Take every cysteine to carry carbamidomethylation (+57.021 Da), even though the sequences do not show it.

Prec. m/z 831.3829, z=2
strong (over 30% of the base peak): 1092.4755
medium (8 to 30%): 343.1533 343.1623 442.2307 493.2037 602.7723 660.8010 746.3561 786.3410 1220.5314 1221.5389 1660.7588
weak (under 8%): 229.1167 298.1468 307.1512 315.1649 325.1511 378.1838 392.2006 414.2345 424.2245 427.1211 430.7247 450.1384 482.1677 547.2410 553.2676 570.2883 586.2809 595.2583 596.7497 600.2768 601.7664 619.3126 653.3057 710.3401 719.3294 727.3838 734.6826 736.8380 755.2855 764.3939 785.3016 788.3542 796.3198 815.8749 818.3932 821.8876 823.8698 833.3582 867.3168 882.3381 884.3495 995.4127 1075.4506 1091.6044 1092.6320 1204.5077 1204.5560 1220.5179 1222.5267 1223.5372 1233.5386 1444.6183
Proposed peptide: [+42.0106]-SVNVQPLQCTADCK [near certain, 99%]
Theoretical neutral mass: 1660.7549 Da
Precursor error: -2.2 ppm
Bonds covered: 7 of 13
Source protein: Aminopeptidase W07G4.4 (LOC113070754, A0A6P6MTH3)
Precursor neutral mass: 1660.751 Da
Peak identities: b2 (229.12), a3 (315.16), b3-H2O (325.15), b3 (343.16), a4 (414.23), b4 (442.23), y4 (493.20), b5 (570.29), int PLQCT (600.28), y10-H2O^2 (601.77), y7 (882.34), y8 (995.41), y9-NH3 (1075.45), y9 (1092.48), y10 (1220.53), y10 13C (1221.54)

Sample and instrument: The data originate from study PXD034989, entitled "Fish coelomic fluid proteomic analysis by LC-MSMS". Enzyme used for proteolysis: trypsin. Acquired on timsTOF Pro.